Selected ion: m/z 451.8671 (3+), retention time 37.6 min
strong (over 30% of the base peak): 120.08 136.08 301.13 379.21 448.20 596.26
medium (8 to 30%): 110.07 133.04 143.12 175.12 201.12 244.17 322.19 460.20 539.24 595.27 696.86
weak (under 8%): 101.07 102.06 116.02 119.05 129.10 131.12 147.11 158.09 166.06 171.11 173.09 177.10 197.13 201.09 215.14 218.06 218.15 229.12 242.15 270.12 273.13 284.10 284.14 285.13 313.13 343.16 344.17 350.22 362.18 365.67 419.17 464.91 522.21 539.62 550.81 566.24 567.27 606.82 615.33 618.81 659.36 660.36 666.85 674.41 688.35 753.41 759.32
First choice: YHFFYGC(cam)GFR
Confidence: very high, 99%
Competing matches: none
Precursor error: +2.5 ppm; Backbone bonds with an ion: 8 of 9; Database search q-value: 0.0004; Protein: Carotenoid-cleaving dioxygenase, mitochondrial (BCO2, Q9BYV7); Position in protein: 478-487; Taxon: Homo sapiens; Precursor neutral mass: 1352.579 Da
Fragment assignments: 136.08 immonium Y; 379.21 y3+; 448.20 b3+; 596.26 y5+; 120.08 immonium F; 301.13 b2+; 539.24 y4+; 175.12 y1+; 595.27 b4+; 133.04 immonium C(cam); 110.07 immonium H; 322.19 y2+; 567.27 a4+; 158.09 y1-NH3+; 522.21 y4-NH3+; 362.18 y3-NH3+; 218.06 int GC(cam); 270.12 y4++; 285.13 int HF; 273.13 a2+; 759.32 y6+

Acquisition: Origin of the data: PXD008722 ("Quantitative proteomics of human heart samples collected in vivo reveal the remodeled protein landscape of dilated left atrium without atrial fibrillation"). Sample organism: Homo sapiens. The sample was digested using trypsin. Precursors were fragmented using HCD; instrument: Q Exactive.